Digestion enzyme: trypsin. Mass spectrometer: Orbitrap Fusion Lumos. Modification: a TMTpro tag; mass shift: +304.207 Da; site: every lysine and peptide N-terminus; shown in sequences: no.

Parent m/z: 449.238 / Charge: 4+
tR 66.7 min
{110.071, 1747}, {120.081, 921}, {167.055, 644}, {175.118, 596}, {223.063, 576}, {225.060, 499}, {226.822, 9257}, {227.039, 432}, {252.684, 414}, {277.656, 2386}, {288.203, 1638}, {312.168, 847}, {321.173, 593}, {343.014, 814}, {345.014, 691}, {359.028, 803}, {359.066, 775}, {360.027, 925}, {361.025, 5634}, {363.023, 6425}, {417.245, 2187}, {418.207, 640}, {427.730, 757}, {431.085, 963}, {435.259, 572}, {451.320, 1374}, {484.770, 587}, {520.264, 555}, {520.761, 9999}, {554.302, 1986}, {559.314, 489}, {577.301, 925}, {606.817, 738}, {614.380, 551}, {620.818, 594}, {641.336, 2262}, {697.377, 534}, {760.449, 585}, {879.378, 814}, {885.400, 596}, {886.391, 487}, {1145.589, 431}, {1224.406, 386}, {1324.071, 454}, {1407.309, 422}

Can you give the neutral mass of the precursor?
With 1.00728 as the proton mass, (m/z − 1.00728) × 4 = 1792.923 Da.

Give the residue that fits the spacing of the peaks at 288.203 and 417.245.
Delta = 129.042; match: glutamate (E) (residue mass 129.043).

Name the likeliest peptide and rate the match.
RDFMADISHELR (confident)

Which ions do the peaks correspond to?
b6^2+ (520.761), y4^2+ (277.656), y5 (641.336), y3 (417.245), y4 (554.302), imm H (110.071), y2 (288.203), b7^2+ (577.301), imm F (120.081), y5-H2O^2+ (312.168), b4^2+ (427.730), y1 (175.118), b8^2+ (620.818), y5^2+ (321.173), b2-NH3 (559.314)

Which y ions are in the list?
y1, y2, y3, y4 and y5.

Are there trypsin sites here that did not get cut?
The peptide has 1, after R1.